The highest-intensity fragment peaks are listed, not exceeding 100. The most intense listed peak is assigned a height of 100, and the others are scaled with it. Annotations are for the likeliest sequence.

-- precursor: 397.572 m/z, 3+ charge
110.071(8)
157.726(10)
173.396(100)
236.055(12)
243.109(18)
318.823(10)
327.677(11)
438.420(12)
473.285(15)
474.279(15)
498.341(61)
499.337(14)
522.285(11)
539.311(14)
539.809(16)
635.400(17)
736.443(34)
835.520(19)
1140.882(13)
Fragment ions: 110.071 immonium H | 243.109 int. NQ | 473.285 y8-18^2+ | 498.341 y4 | 539.311 y9^2+ | 539.809 y9^2+ iso1 | 635.400 y5 | 736.443 y6 | 835.520 y7
Match: LNQVTHPLIR
Probability: 99%
Molecular formula: C53H91N17O14; Explained intensity: 49%

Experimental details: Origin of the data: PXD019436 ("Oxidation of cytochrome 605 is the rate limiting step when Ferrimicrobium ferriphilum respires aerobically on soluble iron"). The analysed material came from Ferrimicrobium acidiphilum DSM 19497. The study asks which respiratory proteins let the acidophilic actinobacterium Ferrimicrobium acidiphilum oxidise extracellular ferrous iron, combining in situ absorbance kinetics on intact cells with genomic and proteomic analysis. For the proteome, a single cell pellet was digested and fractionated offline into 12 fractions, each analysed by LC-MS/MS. enzyme=trypsin. The measurements used Orbitrap Fusion as the mass spectrometer and HCD for fragmentation.